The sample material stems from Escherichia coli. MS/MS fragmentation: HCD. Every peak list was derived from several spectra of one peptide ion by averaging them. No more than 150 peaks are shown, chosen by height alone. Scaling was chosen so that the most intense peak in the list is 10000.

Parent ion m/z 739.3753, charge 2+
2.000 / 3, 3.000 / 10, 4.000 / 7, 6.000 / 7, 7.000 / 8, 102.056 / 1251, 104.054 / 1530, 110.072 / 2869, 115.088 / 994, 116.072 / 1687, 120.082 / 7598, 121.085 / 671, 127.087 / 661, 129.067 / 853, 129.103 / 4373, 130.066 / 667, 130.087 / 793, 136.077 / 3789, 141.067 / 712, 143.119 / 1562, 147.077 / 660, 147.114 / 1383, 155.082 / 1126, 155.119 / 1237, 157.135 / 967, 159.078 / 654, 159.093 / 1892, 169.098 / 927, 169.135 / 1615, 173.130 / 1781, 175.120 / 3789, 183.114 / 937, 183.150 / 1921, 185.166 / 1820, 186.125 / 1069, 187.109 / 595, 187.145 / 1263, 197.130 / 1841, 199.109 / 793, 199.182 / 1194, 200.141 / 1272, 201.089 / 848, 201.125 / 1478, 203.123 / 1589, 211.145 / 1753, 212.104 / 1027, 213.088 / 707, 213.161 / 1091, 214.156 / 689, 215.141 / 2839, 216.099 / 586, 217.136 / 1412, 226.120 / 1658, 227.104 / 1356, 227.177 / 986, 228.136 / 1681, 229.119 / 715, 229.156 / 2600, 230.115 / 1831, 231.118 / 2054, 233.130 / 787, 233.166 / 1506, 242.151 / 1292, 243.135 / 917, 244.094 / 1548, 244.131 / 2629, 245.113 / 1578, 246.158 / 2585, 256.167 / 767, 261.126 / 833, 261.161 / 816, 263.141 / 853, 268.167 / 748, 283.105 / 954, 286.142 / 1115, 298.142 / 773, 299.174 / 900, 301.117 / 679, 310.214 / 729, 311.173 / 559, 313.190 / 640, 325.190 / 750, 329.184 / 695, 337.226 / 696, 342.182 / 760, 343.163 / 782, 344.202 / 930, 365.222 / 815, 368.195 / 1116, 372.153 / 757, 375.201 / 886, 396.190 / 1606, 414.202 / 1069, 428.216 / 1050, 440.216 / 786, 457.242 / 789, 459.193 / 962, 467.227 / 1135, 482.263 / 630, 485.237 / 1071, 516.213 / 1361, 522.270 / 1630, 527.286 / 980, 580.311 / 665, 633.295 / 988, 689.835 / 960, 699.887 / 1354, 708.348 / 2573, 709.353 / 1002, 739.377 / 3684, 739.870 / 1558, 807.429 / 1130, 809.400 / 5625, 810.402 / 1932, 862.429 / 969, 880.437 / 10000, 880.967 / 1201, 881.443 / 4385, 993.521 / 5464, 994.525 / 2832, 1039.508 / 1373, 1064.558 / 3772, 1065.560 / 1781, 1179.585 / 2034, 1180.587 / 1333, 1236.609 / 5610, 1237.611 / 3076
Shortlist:
- AGIGDALATWFEAR (prob. 0.99)
Modified residues: none
Theoretical neutral mass: 1476.7361 Da
Intensity explained: 48%
Source protein: Glycerol dehydrogenase (gldA, P0A9S5)
Protein positions: 167-180
Organism: Escherichia coli
Peak annotations:
- y1, 175.120
- y2, 246.158
- y3, 375.201
- y4, 522.270
- y5, 708.348
- y6, 809.400
- y7, 880.437
- y8, 993.521
- y9, 1064.558
- y10, 1179.585
- y11, 1236.609
- b2, 129.067
- b3, 242.151
- b4, 299.174
- b5, 414.202
- b6, 485.237
- y7-H2O, 862.429
- b5-H2O, 396.190
- b6-H2O, 467.227
- b7-H2O, 580.311
- a3, 214.156
- a6, 457.242
- prec(2+), 739.377
- internal-GIG, 228.136
- internal-GDA, 244.094
- internal-ALA, 256.167
- internal-IGD, 286.142
- internal-GIGD, 343.163
- imm(E), 102.056
- imm(F), 120.082
- imm(W), 159.093
- imm(F)+i, 121.085
- y5+i, 709.353
- prec(2+)+i, 739.870
- y6+i, 810.402
- y7+i, 881.443
- y8+i, 994.525
- y9+i, 1065.560
- y10+i, 1180.587
- y11+i, 1237.611